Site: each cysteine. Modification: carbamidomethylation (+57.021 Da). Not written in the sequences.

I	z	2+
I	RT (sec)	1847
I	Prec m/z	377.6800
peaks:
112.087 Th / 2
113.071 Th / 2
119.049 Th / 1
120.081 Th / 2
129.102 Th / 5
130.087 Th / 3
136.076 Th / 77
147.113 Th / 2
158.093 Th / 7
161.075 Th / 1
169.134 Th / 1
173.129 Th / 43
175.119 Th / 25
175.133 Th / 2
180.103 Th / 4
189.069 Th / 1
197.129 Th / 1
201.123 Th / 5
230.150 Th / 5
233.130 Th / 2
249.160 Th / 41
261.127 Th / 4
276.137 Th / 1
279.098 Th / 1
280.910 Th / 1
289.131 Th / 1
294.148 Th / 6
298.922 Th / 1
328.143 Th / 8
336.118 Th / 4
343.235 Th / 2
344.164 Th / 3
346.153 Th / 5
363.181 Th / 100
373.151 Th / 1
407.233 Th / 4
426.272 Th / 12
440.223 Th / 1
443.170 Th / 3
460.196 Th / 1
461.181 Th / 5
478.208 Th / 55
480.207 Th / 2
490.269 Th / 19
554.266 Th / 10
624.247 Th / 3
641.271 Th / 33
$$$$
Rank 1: LYDGMR
Match confidence: high, 98%
Other possibilities: n/a
PTMs: none
Molecular formula: C32H51N9O10S
Theoretical neutral mass: 753.3480 Da
Precursor mass error: -3.3 ppm
Intensity explained: 70%
Cleavages seen: 4 of 5
Protein: MTOR-associated protein MEAK7 (MEAK7, Q6P9B6)
Protein positions: 66-71
Order not shown by the fragments: G4-M5
Annotated peaks:
175.119: y1+
363.181: y3+
478.208: y4+
641.271: y5+
158.093: y1-NH3+
289.131: y2-NH3+
346.153: y3-NH3+
460.196: y4-H2O+
461.181: y4-NH3+
624.247: y5-NH3+
249.160: a2+
161.075: int GM-CO
189.069: int GM
279.098: int YD
336.118: int YDG
112.087: imm(R-NH3)
136.076: imm(Y)

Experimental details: Organism: Homo sapiens. The protease here was trypsin. Spectra were acquired by HCD fragmentation.